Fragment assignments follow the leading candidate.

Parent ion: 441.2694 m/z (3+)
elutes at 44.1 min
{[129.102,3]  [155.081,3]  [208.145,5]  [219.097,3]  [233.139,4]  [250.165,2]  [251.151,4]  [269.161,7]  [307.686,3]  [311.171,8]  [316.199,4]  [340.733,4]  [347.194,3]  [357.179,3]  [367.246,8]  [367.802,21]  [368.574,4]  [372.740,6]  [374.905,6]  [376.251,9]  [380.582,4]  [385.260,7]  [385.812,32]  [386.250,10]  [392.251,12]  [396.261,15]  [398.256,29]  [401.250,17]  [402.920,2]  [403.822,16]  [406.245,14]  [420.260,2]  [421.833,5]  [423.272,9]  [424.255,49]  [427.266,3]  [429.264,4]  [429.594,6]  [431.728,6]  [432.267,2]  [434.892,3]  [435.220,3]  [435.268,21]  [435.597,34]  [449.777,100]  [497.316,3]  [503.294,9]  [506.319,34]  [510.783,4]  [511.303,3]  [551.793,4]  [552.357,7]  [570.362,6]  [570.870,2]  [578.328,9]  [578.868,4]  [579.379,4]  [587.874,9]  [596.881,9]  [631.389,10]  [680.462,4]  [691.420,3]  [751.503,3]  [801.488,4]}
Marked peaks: 449.78 (y8++) | 424.26 (b4+) | 506.32 (y9++) | 435.60 (parent-NH3+++) | 435.27 (parent-H2O+++) | 401.25 (y7++) | 396.26 (a4+) | 406.25 (b4-H2O+) | 631.39 (y5+) | 587.87 (b11++) | 578.33 (b6+) | 503.29 (y4+) | 596.88 (y11-H2O++) | 311.17 (b3+) | 552.36 (b10++) | 570.36 (y10++) | 372.74 (y6++) | 316.20 (y5++) | 578.87 (b11-H2O++) | 801.49 (y7+) | 380.58 (y10+++) | 497.32 (y9-H2O++) | 347.19 (y3+) | 155.08 (a2+) | 219.10 (y2+) | 307.69 (y5-NH3++) | 691.42 (b7+)
Peptide matches:
1) [Gln->pyro-Glu]-QAKIPGLKRKAE (confidence 99%)
Calculated mass: 1320.7878 Da; Precursor error: -1.1 ppm; Backbone bonds with an ion: 10 of 11; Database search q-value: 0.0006; From protein: Reticulon-4 (RTN4, Q9NQC3); Residues whose order the peaks leave open: Q1-A2

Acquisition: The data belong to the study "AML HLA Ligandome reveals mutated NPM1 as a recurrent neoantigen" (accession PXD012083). The analysed material came from Homo sapiens. The peptides under study were measured in the absence of a protease digestion step. Fragmentation method: CID.